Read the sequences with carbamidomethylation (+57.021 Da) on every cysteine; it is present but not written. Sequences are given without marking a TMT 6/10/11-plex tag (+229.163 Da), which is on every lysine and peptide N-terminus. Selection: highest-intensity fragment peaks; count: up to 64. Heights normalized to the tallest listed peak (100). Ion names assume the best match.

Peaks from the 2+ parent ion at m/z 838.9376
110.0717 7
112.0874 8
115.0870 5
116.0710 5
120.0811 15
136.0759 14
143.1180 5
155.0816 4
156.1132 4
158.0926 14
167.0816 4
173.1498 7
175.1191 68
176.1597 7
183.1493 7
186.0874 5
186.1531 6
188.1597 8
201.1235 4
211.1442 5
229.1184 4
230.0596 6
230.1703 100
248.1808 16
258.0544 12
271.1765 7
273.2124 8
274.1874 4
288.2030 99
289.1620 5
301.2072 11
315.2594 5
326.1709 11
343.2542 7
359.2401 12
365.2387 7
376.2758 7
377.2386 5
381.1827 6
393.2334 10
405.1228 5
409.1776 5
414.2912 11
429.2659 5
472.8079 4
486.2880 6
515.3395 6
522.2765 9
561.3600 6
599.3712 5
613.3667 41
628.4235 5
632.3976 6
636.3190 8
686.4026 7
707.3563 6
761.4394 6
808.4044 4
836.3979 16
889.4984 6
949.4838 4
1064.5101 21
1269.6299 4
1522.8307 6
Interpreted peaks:
175.1191,y1
288.2030,y2
613.3667,y5
393.2334,b1
522.2765,b2
636.3190,b3
707.3563,b4
836.3979,b5
949.4838,b6
1064.5101,b7
158.0926,y1-NH3
271.1765,y2-NH3
365.2387,a1
808.4044,a5
183.1493,PL-CO internal
186.0874,NA internal
201.1235,ID-CO internal
211.1442,PL internal
229.1184,ID internal
326.1709,IDP internal
112.0874,Imm-R-NH3
136.0759,Imm-Y
230.1703,whole tag
Candidate: YENAEIDPLDIR
Estimated confidence: 99%
Molecular formula: C71[13C]4H118N17[15N]O25; Theoretical neutral mass: 1675.8620 Da; Backbone bonds with an ion: 9 of 11; Protein match: Transcriptional regulator, XRE family (Synpcc7942_0940, Q31PP9); Taxon: Synechococcus elongatus; Measured neutral mass: 1675.861 Da
Apparently also in the isolation window: AQGLSVGGSLVEEDKLDLAR, 3+, precursor 839.14. Ions: y3 359.2401, b2 429.2659, b3 486.2880, b4 599.3712, b5 686.4026

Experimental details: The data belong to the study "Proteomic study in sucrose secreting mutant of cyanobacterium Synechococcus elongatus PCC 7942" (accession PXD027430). Source organism: Synechococcus elongatus PCC 7942 = FACHB-805. Protein pellets digested with trypsin in ammonium bicarbonate/trifluoroethanol after TCEP/iodoacetamide; C18 StageTip cleanup; TMT labelling, pooled, SepPak cleanup; nanoLC C18 125 min gradient; Q Exactive HF-X, top-10 HCD. The sample: strain: PCC 7942. The peptides result from digestion with trypsin.